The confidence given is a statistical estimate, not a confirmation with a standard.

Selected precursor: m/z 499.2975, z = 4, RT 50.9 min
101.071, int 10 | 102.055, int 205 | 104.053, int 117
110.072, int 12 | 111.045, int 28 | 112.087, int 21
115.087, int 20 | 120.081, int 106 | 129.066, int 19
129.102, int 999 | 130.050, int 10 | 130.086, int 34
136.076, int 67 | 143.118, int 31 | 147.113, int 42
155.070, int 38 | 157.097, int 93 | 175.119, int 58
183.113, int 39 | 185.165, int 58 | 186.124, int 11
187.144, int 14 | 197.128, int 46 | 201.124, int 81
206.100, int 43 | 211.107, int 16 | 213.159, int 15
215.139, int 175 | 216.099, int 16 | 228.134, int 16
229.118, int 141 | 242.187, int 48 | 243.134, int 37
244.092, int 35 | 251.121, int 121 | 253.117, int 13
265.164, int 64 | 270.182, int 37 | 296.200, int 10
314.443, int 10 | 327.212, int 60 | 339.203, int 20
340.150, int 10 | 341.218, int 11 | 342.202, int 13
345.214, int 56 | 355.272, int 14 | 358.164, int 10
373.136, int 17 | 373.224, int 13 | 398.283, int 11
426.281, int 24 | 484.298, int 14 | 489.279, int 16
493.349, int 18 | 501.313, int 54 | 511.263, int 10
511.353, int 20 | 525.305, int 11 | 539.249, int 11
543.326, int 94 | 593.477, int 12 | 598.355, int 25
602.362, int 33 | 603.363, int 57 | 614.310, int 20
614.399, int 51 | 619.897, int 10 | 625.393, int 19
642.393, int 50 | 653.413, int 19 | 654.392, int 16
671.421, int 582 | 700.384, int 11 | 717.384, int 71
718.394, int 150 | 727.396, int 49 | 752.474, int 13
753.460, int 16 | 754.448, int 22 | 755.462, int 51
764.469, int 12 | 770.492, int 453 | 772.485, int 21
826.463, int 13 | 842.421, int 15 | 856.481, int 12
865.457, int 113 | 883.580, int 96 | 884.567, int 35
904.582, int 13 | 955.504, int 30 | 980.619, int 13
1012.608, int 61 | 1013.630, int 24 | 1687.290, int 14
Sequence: GVIKLNEEVEIVGIRPTK (confident, 99%)
Calculated monoisotopic mass: 1993.1572 Da
Precursor mass error: +1.9 ppm
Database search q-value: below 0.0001
Protein: Elongation factor Tu (tufA, A0A0B7GXP9)
Protein positions: 236-253
Neutral mass: 1993.161 Da
Peak labels: y1 at 147.113, y3 at 345.214, y4 at 501.313, y5 at 614.399, y6 at 671.421, y7 at 770.492, y8 at 883.580, y9 at 1012.608, b2 at 157.097, b3 at 270.182, b4 at 398.283, b5 at 511.353, b6 at 625.393, b7 at 754.448, y1-NH3 at 130.086, y6-H2O at 653.413, y6-NH3 at 654.392, y6-H2O^2 at 327.212, y7-H2O at 752.474, y7-NH3 at 753.460, b5-H2O at 493.349, a2 at 129.102, a3 at 242.187, int VI-CO at 185.165, int EV-CO at 201.124, int EV-H2O at 211.107, int VI at 213.159, int EI-CO at 215.139, int NE-CO at 216.099, int LN at 228.134, int EV at 229.118, int EI at 243.134, int NE at 244.092, int EEV-H2O at 340.150, int VEI at 342.202, int IKL at 355.272, int EEV at 358.164, int NEE at 373.136, int VGIR at 426.281, immonium E at 102.055, immonium R-NH3 at 112.087

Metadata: Sample details: material: cell pellet. Protein digestion was performed with trypsin. Instrument: Q Exactive.